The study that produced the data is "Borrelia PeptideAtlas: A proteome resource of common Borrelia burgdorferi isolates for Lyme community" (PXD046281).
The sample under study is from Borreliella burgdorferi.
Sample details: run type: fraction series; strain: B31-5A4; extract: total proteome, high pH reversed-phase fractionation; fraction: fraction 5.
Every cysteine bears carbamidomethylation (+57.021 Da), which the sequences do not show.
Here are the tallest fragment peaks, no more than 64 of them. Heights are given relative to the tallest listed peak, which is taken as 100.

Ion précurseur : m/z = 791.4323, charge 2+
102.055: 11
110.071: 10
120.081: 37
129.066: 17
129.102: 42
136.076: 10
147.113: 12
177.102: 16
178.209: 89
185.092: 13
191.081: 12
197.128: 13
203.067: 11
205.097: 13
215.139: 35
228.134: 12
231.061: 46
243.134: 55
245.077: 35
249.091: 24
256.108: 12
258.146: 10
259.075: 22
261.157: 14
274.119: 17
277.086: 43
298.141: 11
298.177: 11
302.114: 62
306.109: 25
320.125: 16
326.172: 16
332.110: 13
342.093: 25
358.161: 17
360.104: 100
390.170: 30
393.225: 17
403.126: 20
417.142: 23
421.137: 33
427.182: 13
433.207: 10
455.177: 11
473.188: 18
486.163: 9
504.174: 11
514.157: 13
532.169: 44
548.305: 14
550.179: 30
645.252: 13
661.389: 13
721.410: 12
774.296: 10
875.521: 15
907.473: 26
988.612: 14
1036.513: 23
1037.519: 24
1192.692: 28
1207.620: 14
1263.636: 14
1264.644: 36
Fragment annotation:
b2	277.086
y1-H2O	129.102
immonium F	120.081
b3	390.170
y11	1192.692
a2	249.091
b2-H2O	259.075
b3-CH4SO	326.172
y8	875.521
y9	988.612
y2	261.157
y5	548.305
y6	661.389
y1	147.113
immonium E	102.055
Putative peptide: M[+15.9949]EIGFLTILSSLNK
Certainty: near certain, 99%
Modified residues: oxidation on M1 | Backbone bonds with an ion: 8 of 13 | Order not shown by the fragments: M1-E2, G4-F5, T7-I8, S10-L12